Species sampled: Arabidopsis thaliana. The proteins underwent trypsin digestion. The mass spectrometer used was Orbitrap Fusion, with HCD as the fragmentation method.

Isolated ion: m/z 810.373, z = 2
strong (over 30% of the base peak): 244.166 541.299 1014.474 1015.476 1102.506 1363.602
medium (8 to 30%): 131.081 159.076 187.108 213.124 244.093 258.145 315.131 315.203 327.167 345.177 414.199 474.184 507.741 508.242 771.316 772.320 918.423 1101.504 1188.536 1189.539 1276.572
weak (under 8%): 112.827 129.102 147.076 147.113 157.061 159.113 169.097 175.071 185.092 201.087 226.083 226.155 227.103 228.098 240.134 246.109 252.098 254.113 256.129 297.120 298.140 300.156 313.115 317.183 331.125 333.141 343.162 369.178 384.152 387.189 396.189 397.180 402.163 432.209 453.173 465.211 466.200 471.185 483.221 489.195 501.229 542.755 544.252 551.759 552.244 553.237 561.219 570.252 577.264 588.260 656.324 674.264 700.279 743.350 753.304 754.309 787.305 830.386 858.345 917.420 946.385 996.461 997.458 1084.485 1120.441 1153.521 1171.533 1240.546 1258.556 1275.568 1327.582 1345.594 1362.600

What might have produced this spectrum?
SAVSSSSPSSSDPEAPK (confidence 99%)

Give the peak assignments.
147.113 [y1], 244.166 [y2], 315.203 [y3], 541.299 [y5], 656.324 [y6], 743.350 [y7], 830.386 [y8], 917.420 [y9], 1014.474 [y10], 507.741 [y10^2+], 1101.504 [y11], 1188.536 [y12], 1275.568 [y13], 1362.600 [y14], 159.076 [b2], 258.145 [b3], 345.177 [b4], 432.209 [b5], 129.102 [y1-H2O], 226.155 [y2-H2O], 996.461 [y10-H2O], 1084.485 [y11-NH3], 240.134 [b3-H2O], 327.167 [b4-H2O], 414.199 [b5-H2O], 501.229 [b6-H2O], 588.260 [b7-H2O], 131.081 [a2], 317.183 [a4], 147.076 [internal SS-CO], 157.061 [internal SS-H2O], 159.113 [internal VS-CO], 169.097 [internal AP], 175.071 [internal SS], 185.092 [internal SP], 187.108 [internal VS], 201.087 [internal EA], 227.103 [internal PE], 298.140 [internal PEA], 474.184 [internal PSSSD]